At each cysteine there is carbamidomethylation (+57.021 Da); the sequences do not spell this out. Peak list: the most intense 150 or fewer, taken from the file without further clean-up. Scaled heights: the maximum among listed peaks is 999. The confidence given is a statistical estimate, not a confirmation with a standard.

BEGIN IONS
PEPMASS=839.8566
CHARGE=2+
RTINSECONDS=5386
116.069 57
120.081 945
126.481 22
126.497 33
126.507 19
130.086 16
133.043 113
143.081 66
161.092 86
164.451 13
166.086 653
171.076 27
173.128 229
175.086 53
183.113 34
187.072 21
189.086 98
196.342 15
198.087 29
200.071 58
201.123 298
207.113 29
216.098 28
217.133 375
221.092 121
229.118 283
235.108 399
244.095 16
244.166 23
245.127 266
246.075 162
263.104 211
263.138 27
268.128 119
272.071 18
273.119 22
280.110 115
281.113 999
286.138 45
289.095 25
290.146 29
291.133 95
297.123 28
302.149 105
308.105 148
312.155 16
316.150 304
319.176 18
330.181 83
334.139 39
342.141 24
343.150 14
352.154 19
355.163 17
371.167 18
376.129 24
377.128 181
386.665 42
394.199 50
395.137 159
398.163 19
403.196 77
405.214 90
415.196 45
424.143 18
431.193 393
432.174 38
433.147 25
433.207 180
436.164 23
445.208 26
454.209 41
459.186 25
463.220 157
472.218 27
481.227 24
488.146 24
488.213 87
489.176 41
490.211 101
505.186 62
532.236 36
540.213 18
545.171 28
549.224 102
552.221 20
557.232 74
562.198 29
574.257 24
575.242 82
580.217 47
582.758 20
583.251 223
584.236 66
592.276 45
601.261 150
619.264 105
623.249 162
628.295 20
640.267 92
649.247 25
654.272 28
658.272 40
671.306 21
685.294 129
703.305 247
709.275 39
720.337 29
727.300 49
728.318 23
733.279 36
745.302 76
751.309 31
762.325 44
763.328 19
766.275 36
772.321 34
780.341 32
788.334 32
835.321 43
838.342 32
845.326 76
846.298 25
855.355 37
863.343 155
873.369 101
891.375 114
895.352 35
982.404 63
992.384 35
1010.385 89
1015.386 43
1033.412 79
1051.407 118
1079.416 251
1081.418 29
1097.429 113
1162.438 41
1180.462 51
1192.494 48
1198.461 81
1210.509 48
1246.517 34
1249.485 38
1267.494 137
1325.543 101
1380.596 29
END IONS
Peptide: STPFGEGSQCFSLDF (99%)
Modifications: only the fixed ones | Chemical formula: C74H103N17O26S | Theoretical neutral mass: 1677.6981 Da
Peak assignments:
- y_2+, 281.113
- F immonium, 120.081
- y_1+, 166.086
- int(PFGE), 431.193
- int(SLD), 316.150
- y_2-H2O+, 263.104
- int(CFS-H2O), 377.128
- b_4+, 433.207
- int(CFS), 395.137
- y_4-H2O+, 463.220
- b_6-H2O+, 601.261
- b_12-H2O+, 1267.494
- b_3-H2O+, 268.128
- b_10+, 1051.407
- b_9+, 891.375
- C(cam) immonium, 133.043
- b_6+, 619.264
- int(PFG), 302.149
- b_9-H2O+, 873.369
- b_2+, 189.086
- a_4+, 405.214
- int(PFGEG), 488.213
- a_2+, 161.092
- int(PFGEGS), 575.242
- b_11+, 1198.461
- b_10-H2O+, 1033.412
- int(TPFG), 403.196
- b_8-H2O+, 745.302
- b_11-H2O+, 1180.462
- y_3+, 394.199
- b_3+, 286.138
- b_4-H2O+, 415.196
- b_7-H2O+, 658.272
- int(FGE), 334.139
- y_11+, 1246.517
- y_6+, 788.334
- b_13-H2O+, 1380.596
- b_2-H2O+, 171.076
- b_5-H2O+, 472.218
- int(GSQC), 433.147
- y_4+, 481.227
- int(SQC), 376.129
- int(QCF), 436.164
- int(GSQ), 273.119
- y_5+, 628.295

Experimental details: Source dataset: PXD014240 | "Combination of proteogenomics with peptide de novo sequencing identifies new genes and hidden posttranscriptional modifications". Sample origin: Sordaria macrospora. Sample details: strain: R19027 (wild type); genotype: wild type; genome: PRJNA391581; material: mycelium; time: 7 days; medium: BMM liquid medium; method: trypsin digestion, pH 8. Digested with trypsin.